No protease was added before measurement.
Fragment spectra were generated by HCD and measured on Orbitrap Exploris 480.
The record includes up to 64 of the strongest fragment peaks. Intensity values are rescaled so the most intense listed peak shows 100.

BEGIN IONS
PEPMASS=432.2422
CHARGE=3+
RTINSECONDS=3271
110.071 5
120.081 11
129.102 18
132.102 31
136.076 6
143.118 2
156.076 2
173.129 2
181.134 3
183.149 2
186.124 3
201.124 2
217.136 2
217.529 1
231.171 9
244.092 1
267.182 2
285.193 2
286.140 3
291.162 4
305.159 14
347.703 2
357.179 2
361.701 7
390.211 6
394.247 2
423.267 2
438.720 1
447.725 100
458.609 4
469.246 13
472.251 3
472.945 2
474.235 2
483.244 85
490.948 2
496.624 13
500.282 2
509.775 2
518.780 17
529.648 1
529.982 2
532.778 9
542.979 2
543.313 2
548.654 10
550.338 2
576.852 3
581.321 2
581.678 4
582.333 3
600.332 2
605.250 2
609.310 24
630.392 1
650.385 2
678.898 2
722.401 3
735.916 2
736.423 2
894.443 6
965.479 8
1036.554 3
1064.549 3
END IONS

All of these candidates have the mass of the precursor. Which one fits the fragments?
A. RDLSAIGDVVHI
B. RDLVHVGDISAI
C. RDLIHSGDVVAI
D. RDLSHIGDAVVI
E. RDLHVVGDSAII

Choice D, RDLSHIGDAVVI. b and y ions matched in the spectrum: 3 for A, 1 for B, 6 for C, 14 for D and 1 for E.

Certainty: confident, 99%
Peaks accounted for: y1 +I 132.102, y2 +V 231.171, b4 472.251, b5 +H 609.310, b5++ 305.159, b6 +I 722.401, b6++ 361.701, b7++ +G 390.211, b8 +D 894.443, b8++ 447.725, b9 +A 965.479, b9++ 483.244, b10 +V 1064.549, b10++ 532.778, b8-H2O++ 438.720, b9-H2O++ 474.235, a10 1036.554, int. LS-CO 173.129, int. LS 201.124, int. GDA 244.092, int. IGD 286.140, int. IGDA 357.179, imm(H) 110.071